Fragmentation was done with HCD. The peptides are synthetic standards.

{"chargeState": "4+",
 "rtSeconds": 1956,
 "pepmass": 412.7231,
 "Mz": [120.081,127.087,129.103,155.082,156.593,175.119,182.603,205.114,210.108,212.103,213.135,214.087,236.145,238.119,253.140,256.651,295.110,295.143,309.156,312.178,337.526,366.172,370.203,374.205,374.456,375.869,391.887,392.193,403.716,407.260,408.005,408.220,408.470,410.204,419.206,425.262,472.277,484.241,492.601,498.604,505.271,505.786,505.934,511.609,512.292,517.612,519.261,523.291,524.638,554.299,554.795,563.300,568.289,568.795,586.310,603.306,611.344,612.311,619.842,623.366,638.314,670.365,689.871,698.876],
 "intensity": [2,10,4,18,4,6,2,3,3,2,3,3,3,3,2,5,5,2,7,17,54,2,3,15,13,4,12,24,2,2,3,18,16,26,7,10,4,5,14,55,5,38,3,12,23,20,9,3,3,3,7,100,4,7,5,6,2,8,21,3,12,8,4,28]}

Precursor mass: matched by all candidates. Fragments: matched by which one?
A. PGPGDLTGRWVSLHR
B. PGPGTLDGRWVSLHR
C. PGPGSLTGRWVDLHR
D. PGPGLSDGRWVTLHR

B, that is, PGPGTLDGRWVSLHR. b and y ions matched: 19 for A, 24 for B, 14 for C and 13 for D.

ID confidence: 0.99
Fragment annotation: a2 = 127.087 | b2 = 155.082 | y2++ = 156.593 | y1 = 175.119 | int GPG = 212.103 | y3++ = 213.135 | y4++ = 256.651 | b4 = 309.156 | y2 = 312.178 | y8+++ = 337.526 | y13++++ = 374.205 | y13++++ isotope = 374.456 | y9+++ = 375.869 | b5-H2O = 392.193 | precursor-H2O++++ = 408.220 | precursor-NH3++++ = 408.470 | b5 = 410.204 | y3 = 425.262 | int PGTLD = 484.241 | y13+++ = 498.604 | y8++ = 505.786 | y4 = 512.292 | y14+++ = 517.612 | b10++ = 519.261 | b6 = 523.291 | y9-H2O++ = 554.299 | y9++ = 563.300 | b11++ = 568.795 | b12-H2O++ = 603.306 | b12++ = 612.311 | y10++ = 619.842 | b7 = 638.314 | y11++ = 670.365 | y12-H2O++ = 689.871 | y12++ = 698.876